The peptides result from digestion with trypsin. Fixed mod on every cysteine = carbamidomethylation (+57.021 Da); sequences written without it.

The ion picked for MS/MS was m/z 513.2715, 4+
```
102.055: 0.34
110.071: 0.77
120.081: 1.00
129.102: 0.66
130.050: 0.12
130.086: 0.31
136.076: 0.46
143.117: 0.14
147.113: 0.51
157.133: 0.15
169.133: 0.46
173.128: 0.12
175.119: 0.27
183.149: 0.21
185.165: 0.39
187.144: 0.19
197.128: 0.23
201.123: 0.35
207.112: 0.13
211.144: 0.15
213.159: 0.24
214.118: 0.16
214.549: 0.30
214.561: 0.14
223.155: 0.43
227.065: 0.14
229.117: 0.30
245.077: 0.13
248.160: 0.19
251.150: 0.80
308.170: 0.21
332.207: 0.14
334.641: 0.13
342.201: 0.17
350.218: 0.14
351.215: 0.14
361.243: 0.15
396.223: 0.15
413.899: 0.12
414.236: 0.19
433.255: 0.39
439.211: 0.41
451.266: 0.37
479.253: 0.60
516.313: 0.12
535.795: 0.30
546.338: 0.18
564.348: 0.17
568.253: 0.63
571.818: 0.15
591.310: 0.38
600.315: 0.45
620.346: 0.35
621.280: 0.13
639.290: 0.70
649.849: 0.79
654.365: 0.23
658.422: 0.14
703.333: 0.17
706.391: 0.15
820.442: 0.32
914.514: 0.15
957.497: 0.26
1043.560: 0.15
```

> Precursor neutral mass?
2049.057 Da, found by subtracting 1.00728 from the m/z and multiplying the difference by 4.

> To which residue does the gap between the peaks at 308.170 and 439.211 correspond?
For a gap of 131.041, the match is methionine (M), with residue mass 131.040.

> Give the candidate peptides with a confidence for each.
HLGMQ[Deamidated]ALVEIHDKTDLTK
Match confidence: 99%

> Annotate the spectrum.
102.06 (imm. E) | 110.07 (imm. H) | 129.10 (y1-H2O) | 130.09 (y1-NH3) | 147.11 (y1) | 185.17 (int LV-CO) | 201.12 (int VE-CO) | 213.16 (int LV) | 223.16 (a2) | 229.12 (int VE) | 248.16 (y2) | 251.15 (b2) | 308.17 (b3) | 342.20 (int LVE) | 361.24 (y3) | 439.21 (b4) | 479.25 (y8^2) | 535.80 (y9^2) | 568.25 (b5) | 591.31 (y10-H2O^2) | 600.32 (y10^2) | 621.28 (b6-H2O) | 639.29 (b6) | 649.85 (y11^2) | 706.39 (y12^2) | 820.44 (y7) | 957.50 (y8)

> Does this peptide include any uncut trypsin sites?
Missed cleavages: 1; C-terminal to K13.